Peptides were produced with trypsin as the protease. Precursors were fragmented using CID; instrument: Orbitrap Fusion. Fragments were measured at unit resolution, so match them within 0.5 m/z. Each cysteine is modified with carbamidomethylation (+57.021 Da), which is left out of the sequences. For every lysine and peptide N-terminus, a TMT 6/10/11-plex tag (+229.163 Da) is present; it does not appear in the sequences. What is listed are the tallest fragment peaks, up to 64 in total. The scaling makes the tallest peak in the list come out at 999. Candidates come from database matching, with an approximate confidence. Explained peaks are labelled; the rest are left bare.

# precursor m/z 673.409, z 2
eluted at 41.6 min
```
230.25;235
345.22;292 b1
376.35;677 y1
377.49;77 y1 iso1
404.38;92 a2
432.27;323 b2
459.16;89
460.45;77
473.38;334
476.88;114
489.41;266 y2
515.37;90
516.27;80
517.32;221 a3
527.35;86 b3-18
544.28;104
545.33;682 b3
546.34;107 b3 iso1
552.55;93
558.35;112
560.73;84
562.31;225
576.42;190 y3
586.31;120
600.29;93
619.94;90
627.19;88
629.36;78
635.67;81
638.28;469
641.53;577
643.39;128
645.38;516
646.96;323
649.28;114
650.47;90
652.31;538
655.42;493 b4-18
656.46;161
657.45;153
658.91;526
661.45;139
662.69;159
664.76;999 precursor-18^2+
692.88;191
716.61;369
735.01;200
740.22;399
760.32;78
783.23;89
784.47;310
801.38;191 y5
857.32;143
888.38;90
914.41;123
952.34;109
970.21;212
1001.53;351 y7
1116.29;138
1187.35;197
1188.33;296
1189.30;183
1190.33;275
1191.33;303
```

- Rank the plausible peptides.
  DSLQPSIK [confident]

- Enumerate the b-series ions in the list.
  b1, b2 and b3.